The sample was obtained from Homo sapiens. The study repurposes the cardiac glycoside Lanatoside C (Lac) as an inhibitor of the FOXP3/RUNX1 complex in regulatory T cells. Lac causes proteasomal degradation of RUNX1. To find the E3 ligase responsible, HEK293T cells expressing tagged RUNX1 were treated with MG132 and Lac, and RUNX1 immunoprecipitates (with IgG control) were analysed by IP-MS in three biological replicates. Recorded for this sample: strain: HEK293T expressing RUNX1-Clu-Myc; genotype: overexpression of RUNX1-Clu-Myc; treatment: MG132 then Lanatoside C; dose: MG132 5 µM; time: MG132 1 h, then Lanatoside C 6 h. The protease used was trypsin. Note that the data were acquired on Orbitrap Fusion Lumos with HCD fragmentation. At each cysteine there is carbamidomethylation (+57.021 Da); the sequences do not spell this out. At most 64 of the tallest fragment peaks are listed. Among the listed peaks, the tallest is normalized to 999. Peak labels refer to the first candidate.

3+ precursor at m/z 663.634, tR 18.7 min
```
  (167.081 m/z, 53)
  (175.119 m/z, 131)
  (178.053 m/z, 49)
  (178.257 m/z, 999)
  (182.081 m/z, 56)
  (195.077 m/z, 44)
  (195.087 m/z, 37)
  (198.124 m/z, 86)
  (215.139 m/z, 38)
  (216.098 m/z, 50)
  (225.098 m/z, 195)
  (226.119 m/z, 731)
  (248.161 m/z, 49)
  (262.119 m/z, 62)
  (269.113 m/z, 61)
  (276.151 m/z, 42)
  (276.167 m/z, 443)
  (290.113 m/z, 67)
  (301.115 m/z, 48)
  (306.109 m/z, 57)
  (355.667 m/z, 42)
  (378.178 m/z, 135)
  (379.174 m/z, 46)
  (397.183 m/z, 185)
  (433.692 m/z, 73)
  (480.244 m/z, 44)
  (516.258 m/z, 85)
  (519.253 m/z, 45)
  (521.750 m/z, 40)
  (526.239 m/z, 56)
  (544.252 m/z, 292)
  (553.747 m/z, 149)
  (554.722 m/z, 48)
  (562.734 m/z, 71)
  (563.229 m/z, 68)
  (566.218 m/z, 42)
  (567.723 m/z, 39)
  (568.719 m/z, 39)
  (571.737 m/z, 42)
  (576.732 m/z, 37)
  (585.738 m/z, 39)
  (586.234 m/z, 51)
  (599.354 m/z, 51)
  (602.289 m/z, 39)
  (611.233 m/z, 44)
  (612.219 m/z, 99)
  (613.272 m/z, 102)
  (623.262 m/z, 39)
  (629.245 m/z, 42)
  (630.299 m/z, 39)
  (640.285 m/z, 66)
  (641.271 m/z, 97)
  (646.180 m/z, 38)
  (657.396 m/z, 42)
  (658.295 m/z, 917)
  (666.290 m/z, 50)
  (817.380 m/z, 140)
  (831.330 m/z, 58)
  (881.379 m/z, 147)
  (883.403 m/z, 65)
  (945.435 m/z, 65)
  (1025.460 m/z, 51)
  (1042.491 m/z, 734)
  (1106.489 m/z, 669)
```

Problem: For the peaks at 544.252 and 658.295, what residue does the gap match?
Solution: The residue matching the gap of 114.043 is asparagine (N), residue mass 114.043.

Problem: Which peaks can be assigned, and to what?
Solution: y1 = 175.12; y2 = 276.17; y4 = 519.25; y5 = 666.29; y7 = 881.38; y9 = 1106.49; y9^2+ = 553.75; b2 = 225.10; b4 = 397.18; b5 = 544.25; b6 = 658.30; b7^2+ = 378.18; b8 = 883.40; y5-CH4SO = 602.29; y7-CH4SO = 817.38; y8-CH4SO = 945.44; y9-CH4SO = 1042.49; y9-CH4SO^2+ = 521.75; b4-H2O = 379.17; b5-H2O = 526.24; b6-H2O = 640.29; b6-NH3 = 641.27; b8-NH3^2+ = 433.69; a5 = 516.26; a6 = 630.30; internal-PQ-CO = 198.12; internal-QS = 216.10; internal-PQ = 226.12; internal-FN = 262.12

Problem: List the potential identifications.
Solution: HSTAFNPQPQSQM[+15.9949]QDTR - 0.99

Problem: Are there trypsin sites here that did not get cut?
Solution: No, none.